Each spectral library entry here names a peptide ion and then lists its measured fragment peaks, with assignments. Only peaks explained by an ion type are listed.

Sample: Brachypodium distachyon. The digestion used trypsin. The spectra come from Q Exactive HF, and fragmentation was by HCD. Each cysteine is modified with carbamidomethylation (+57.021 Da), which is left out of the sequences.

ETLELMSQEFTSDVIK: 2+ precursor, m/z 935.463
{120.081, 20} Imm-F,
{129.102, 44} y1-H2O,
{130.087, 19} y1-NH3,
{147.113, 39} y1,
{197.129, 31} int. TL-H2O,
{213.087, 52} b2-H2O,
{213.160, 13} int. VI,
{215.139, 31} int. TL,
{231.097, 28} b2,
{243.134, 85} int. LE,
{260.197, 22} y2,
{326.171, 84} b3-H2O,
{344.182, 42} b3,
{356.217, 24} int. LEL,
{359.266, 16} y3,
{455.214, 60} b4-H2O,
{473.225, 47} b4,
{561.328, 25} y5,
{568.302, 23} b5-H2O,
{586.315, 21} b5,
{662.373, 22} y6,
{809.438, 32} y7,
{938.481, 26} y8,
{1066.535, 19} y9,
{1153.575, 100} y10,
{1284.617, 67} y11,
{1397.701, 33} y12,
{1526.751, 19} y13
Est. probability: 0.99

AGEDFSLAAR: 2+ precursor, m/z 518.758
{120.081, 84} Imm-F,
{129.066, 64} b2,
{175.120, 100} y1,
{246.154, 28} y2,
{258.109, 28} b3,
{302.096, 30} int. GED,
{317.194, 84} y3,
{430.276, 54} y4,
{664.381, 82} y6,
{779.405, 90} y7
Est. probability: 0.99

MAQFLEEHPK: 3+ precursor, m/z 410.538
{110.072, 66} Imm-H,
{120.081, 94} Imm-F,
{129.102, 74} y1-H2O,
{130.086, 14} y1-NH3,
{147.113, 24} y1,
{175.091, 20} a2,
{226.155, 14} y2-H2O,
{244.165, 38} y2,
{331.142, 15} b3,
{396.153, 8} int. EEH,
{510.267, 100} y4,
{639.317, 24} y5,
{752.391, 9} y6,
{899.457, 10} y7
Est. probability: 0.99

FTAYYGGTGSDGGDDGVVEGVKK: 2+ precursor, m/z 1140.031
{120.081, 15} Imm-F,
{129.102, 43} y1-H2O,
{136.076, 30} Imm-Y,
{147.113, 10} y1,
{221.128, 12} a2,
{231.113, 42} b2-H2O,
{249.124, 22} b2,
{275.208, 37} y2,
{302.150, 100} b3-H2O,
{320.160, 46} b3,
{336.156, 20} int. TAY,
{431.298, 50} y4,
{455.230, 45} a4,
{465.215, 11} b4-H2O,
{483.226, 34} b4,
{560.340, 39} y5,
{618.294, 16} a5,
{628.277, 10} b5-H2O,
{646.284, 10} b5,
{659.408, 35} y6,
{815.499, 58} y8,
{898.916, 18} y19++,
{930.528, 29} y9,
{980.450, 12} y20++,
{1131.520, 15} prec-NH3++,
{1159.597, 63} y12,
{1274.622, 26} y13,
{1361.659, 16} y14,
{1418.671, 38} y15,
{1519.729, 18} y16,
{1576.745, 19} y17,
{1615.757, 12} y18-H2O,
{1633.769, 71} y18,
{1796.841, 27} y19
Est. probability: 0.99